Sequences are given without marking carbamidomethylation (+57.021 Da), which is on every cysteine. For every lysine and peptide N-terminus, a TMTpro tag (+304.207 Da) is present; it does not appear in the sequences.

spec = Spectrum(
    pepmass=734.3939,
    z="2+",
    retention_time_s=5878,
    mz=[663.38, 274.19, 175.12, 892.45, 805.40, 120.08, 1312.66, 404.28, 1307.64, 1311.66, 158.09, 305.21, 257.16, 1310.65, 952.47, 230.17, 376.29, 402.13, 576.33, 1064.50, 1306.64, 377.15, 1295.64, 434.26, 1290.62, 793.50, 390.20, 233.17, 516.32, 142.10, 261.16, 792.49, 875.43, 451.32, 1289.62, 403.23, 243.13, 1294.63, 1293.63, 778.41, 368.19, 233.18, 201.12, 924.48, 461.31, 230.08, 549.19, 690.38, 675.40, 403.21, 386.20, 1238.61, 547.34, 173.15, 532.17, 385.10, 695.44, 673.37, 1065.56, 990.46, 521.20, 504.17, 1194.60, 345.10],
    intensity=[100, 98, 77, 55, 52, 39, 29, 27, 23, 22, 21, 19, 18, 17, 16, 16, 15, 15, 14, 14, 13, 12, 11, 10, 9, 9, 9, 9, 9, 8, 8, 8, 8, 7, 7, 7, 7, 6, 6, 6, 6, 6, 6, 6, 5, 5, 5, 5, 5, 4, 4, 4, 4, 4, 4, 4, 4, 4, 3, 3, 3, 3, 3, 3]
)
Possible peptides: {"VGDNDFLEVR": "99%"}
Precursor mass error: +2.9 ppm | Explained intensity: 72% | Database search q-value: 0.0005 | Species: Rattus norvegicus | Precursor neutral mass: 1466.773 Da | Stretches of unproven order: none
Interpreted peaks:
m/z 175.12: y1
m/z 274.19: y2
m/z 403.23: y3
m/z 516.32: y4
m/z 663.38: y5
m/z 778.41: y6
m/z 892.45: y7
m/z 1064.50: y9
m/z 404.28: b1
m/z 461.31: b2
m/z 576.33: b3
m/z 690.38: b4
m/z 805.40: b5
m/z 952.47: b6
m/z 1065.56: b7
m/z 1194.60: b8
m/z 158.09: y1-NH3
m/z 257.16: y2-NH3
m/z 386.20: y3-NH3
m/z 875.43: y7-NH3
m/z 990.46: y8-NH3
m/z 376.29: a1
m/z 924.48: a6
m/z 230.08: internal DN
m/z 233.17: internal FL-CO
m/z 243.13: internal LE
m/z 261.16: internal FL
m/z 345.10: internal DND
m/z 377.15: internal NDF
m/z 390.20: internal FLE
m/z 402.13: internal GDND
m/z 120.08: imm. F
m/z 305.21: intact tag

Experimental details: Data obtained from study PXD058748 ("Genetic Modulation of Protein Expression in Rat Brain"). The sample was taken from Rattus norvegicus. Sample details: material: whole brain. Peptides were generated by digestion with trypsin. Peptides were fragmented with HCD and the spectra were recorded on Orbitrap Fusion.